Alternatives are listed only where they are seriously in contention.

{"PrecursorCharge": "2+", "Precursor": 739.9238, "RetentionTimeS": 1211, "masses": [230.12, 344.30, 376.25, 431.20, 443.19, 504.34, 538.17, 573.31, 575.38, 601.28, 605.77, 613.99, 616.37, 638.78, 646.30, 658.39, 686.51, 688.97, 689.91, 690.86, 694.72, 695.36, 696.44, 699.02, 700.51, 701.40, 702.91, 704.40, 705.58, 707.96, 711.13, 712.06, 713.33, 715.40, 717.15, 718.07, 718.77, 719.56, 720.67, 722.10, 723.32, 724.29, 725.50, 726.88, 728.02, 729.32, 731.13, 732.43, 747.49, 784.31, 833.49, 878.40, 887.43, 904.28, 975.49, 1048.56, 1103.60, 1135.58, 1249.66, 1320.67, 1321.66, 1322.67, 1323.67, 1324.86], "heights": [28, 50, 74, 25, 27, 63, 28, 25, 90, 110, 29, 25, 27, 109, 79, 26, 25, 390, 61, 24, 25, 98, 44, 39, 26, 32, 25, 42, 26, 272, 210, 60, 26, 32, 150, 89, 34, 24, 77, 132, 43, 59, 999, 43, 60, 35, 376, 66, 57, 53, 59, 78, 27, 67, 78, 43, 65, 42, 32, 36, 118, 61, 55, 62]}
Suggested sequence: (+229.16)-NSK(+42.01)MTAAQK(+229.16) [0.99]
Mods: a TMT 6/10/11-plex tag on the N-terminus, acetylation on K3 and a TMT 6/10/11-plex tag on K9 | Elemental formula: C57[13C]8H113N15[15N]2O19S | Theoretical neutral mass: 1477.8328 Da | Bond coverage: 8 of 8 | Species: Homo sapiens | Order not fixed by the main ion series: none
Annotated peaks: 344.30 -> b1, 376.25 -> y1, 431.20 -> b2, 504.34 -> y2, 573.31 -> a3, 575.38 -> y3, 601.28 -> b3, 646.30 -> y4, 704.40 -> a4, 715.40 -> b4-NH3, 731.13 -> precursor-H2O++, 732.43 -> b4, 747.49 -> y5, 833.49 -> b5, 878.40 -> y6, 887.43 -> b6-NH3, 975.49 -> b7, 1048.56 -> y7, 1103.60 -> b8, 1135.58 -> y8

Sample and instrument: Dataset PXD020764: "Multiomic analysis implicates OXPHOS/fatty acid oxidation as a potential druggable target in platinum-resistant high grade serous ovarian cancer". The specimen is from Homo sapiens. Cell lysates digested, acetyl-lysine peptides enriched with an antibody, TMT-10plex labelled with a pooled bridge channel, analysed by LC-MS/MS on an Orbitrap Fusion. Conditions of this sample: material: cells; health: high grade serous ovarian cancer; extract: acetyl-lysine peptide enrichment (acetylome); multiplexed conditions: cell line pairs (platinum-sensitive and resistant), carboplatin 8 h, 24 h or vehicle, plus bridge channel. Proteins were proteolysed with trypsin. The peptide ions were fragmented by CID; the mass spectrometer was Orbitrap Fusion. The fragment scans are low resolution (about ±0.5 m/z).